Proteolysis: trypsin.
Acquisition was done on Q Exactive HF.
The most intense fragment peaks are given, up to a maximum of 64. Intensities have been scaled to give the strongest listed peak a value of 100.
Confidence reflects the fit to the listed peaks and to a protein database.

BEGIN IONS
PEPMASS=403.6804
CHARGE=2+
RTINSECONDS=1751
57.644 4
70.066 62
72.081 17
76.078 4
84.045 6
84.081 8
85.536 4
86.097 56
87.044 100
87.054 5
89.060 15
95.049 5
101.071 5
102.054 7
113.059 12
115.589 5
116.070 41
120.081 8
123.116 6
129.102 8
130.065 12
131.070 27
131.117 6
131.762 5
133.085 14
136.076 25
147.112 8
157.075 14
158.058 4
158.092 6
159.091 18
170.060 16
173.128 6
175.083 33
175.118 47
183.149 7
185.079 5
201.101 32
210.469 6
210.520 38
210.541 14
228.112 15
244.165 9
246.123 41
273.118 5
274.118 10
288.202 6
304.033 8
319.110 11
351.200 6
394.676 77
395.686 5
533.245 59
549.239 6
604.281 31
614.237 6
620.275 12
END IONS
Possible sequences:
  MAAC(+57.02)PEK (medium)
Annotation: 70.066 -> immonium P, 84.045 -> immonium E-H2O, 84.081 -> immonium K-NH3, 102.054 -> immonium E, 129.102 -> y1-H2O, 147.112 -> y1, 246.123 -> a3, 274.118 -> b3, 394.676 -> prec-H2O²⁺, 533.245 -> y4, 604.281 -> y5